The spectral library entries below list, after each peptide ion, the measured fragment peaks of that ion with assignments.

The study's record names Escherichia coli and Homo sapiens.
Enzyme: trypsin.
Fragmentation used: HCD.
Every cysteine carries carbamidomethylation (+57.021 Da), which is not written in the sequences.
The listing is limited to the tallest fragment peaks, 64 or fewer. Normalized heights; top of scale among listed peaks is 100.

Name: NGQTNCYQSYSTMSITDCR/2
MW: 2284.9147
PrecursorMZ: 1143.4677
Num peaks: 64
101.0714 13 immonium Q
133.0434 8 immonium C(cam)
136.0759 6 immonium Y
172.0720 9 b2
175.1193 15 y1
186.0887 3 int(GQ)
189.0996 4
212.1046 4 int(QT-H2O)
213.0885 4
216.0985 5 int(TN)
224.0680 4
230.1149 3 int(QT)
266.0775 7
275.0802 8 int(NC)
282.1222 3 b3-H2O
283.1040 13 b3-NH3
287.1363 4 int(GQT)
296.1096 4
300.1302 20 b3
318.1230 6 y2-NH3
335.1497 100 y2
337.1499 3
366.1415 6
376.1304 6 int(TNC)
383.1685 6 b4-H2O
384.1502 5 b4-NH3
401.1798 8 b4
438.1480 4 int(NCY)
450.1788 13 y3
453.1769 4
480.1845 8
481.1789 3
497.2124 6 b5-H2O
498.1945 8 b5-NH3
515.2237 7 b5
534.2015 3 y4-NH3
539.1928 3 int(TNCY)
550.1944 4
551.2255 39 y4
566.2104 3
567.2152 7
640.2206 5
641.2053 5
658.2235 9 b6-NH3
664.3114 14 y5
675.2493 4 b6
713.2590 3
751.3408 40 y6
804.2709 4
821.2914 4 b7-NH3
882.3820 18 y7
983.4296 19 y8
1070.4609 44 y9
1233.5260 20 y10
1302.5461 3 y11-H2O
1320.5582 35 y11
1430.5997 3 y12-H2O
1431.6017 6 y12-NH3
1448.6166 20 y12
1611.6742 10 y13
1771.7295 6
1772.6990 4
1885.7390 4 y15
1987.7935 3
Estimated confidence: high

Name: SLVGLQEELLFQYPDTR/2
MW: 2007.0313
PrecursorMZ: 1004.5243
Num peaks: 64
101.0714 26 immonium Q
102.0554 12 immonium E
110.0718 18
116.0709 9
120.0812 59 immonium F
123.0818 9
129.1022 48
130.0866 10
133.1106 10
136.0758 14 immonium Y
141.0659 10
141.1024 14
143.1183 20
145.0615 9
147.1136 10
159.1126 13
173.0924 11
173.1288 31 a2
175.1195 45 y1
201.1237 42 b2
204.1344 13
210.1240 13
212.1031 12
213.0869 16 int(PD)
226.1186 14
228.1342 20
232.1400 13
240.0978 9
241.0806 11
242.1494 11 int(LQ)
258.1461 11
276.1669 100 y2
296.1607 15
339.2044 18 b4-H2O
357.2131 19 b4
358.2111 12
367.1961 20
410.2022 11
416.4363 12
477.4111 10
488.1685 10
488.2437 46 y4
494.2913 10
566.2913 15
651.3013 30 y5
656.3436 11
670.3430 15
729.3906 14
737.6556 12
742.3765 12
762.3477 11 y6-NH3
779.3584 31 y6
830.4183 12
901.4379 12
926.4303 43 y7
977.4650 12
1039.5134 28 y8
1041.5447 15
1152.5979 15 y9
1153.5933 21 y9 isotope
1276.6171 13
1281.6244 19 y10
1410.6727 14 y11
1539.7272 16
Estimated confidence: high

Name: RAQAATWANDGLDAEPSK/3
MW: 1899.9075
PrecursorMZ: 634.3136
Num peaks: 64
101.0715 14 immonium Q
110.0717 56
120.0810 54
129.0660 11
129.1026 69 y1-H2O
130.0654 42
130.0865 33 y1-NH3
132.0810 16
136.0759 34
143.1184 13
147.1131 48 y1
157.1338 18
159.0777 14
159.0917 100 immonium W
167.0939 10
175.1191 38
185.0918 11
185.1290 22
187.0710 9
200.1027 18
200.1393 17
213.0866 12
234.1451 18 y2
244.1652 9
246.1810 9
258.1465 11
266.1633 17
284.1702 18
288.0793 18
319.1624 15
331.1971 77 y3
333.1034 12
401.1646 14 int(DGLD)
427.2434 11 b4
429.1602 13
443.1618 10
470.2806 11 a5
498.2745 19 b5
509.5782 9
530.2073 10
531.2789 18 y5
555.2999 11
558.1993 29
571.3254 27
581.3140 22 b6-H2O
591.2786 13
599.3298 57 b6
624.7499 10
625.2515 12
646.3052 16 y6
692.3099 11
727.3774 9
757.4036 11
759.3871 10 y7
785.4019 19 b7
802.4001 12
816.4105 16 y8
828.4460 16 a8
856.4440 24 b8
857.4338 11
891.4299 9
935.4028 10
1009.5193 11
1190.4432 10
Estimated confidence: high

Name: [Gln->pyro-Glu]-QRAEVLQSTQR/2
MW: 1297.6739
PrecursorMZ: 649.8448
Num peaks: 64
101.0715 54 immonium Q
102.0555 20 immonium E
110.0719 16
112.0874 16 immonium R-NH3
115.0870 13
116.0713 10
120.0810 19
129.1025 100
130.0867 11
136.0762 19
141.1019 19
143.1181 68
147.1134 10
158.0930 13 y1-NH3
169.0975 18
172.1084 46
175.1192 71 y1
200.1032 53
201.0880 14
214.1557 22
242.1517 13
251.1145 10 b2-NH3
268.1405 31 b2
286.1528 10 y2-NH3
313.1883 19
322.1508 22 b3-NH3
327.1682 10
451.1944 17 b4-NH3
468.2222 16 b4
490.2637 11
491.2597 14 y4
528.7540 9
549.2960 12
550.2672 19 b5-NH3
567.2879 11 b5
585.3149 9 y10-H2O²⁺
619.3154 24 y5
627.8349 13
640.8447 9 precursor-H2O²⁺
641.3272 12 precursor-NH3²⁺
675.3668 17
677.3582 9
678.3624 9
680.3745 11 b6
732.4059 24 y6
733.3828 11
759.3585 15
788.4448 12
805.4157 19
808.4296 13 b7
831.4686 18 y7
952.4848 14
953.4852 15
960.4901 13
987.5422 17
996.5111 13 b9
1031.5537 21 y9
1039.5238 20
1040.5193 24
1056.4901 36
1057.5160 19
1096.5704 11 a10
1100.6273 11
1124.5663 15 b10
Estimated confidence: high

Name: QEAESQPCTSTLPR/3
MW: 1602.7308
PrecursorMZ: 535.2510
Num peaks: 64
101.0713 53 a1
102.0555 32 immonium E
110.0716 100
115.0870 35
117.1024 22
120.0812 40
127.0870 13
129.0661 26
129.1025 72
130.0863 26
133.0426 18 immonium C(cam)
136.0757 49
141.1023 18
143.1183 17
147.0766 14
147.1128 16
155.0813 22
157.1337 23
158.0925 20 y1-NH3
175.1191 81 y1
185.0919 17
200.1044 16
201.0879 16
211.1084 13
212.1037 12
213.0883 12
227.1030 17
228.1344 22
230.0956 21
240.0976 22 b2-H2O
251.1505 28
255.1446 15 y2-NH3
256.1292 17
265.1189 12
272.1721 21 y2
288.2024 29
306.1598 19
311.1360 12 b3-H2O
313.1869 17
401.2853 18
426.2466 21
434.2127 27
440.1778 18 b4-H2O
460.8969 19
471.3060 18
478.2408 20
486.3037 19 y4
572.2635 33
573.3329 26 y5
587.3522 16
624.3469 14
627.3006 12
629.3093 12 y11-H2O²⁺
652.3373 13
674.3857 40 y6
685.3451 22
698.4152 12
724.4073 19
725.3994 15
756.3868 38
834.4080 25 y7
866.4861 16
884.4335 12
931.4606 18 y8
Estimated confidence: high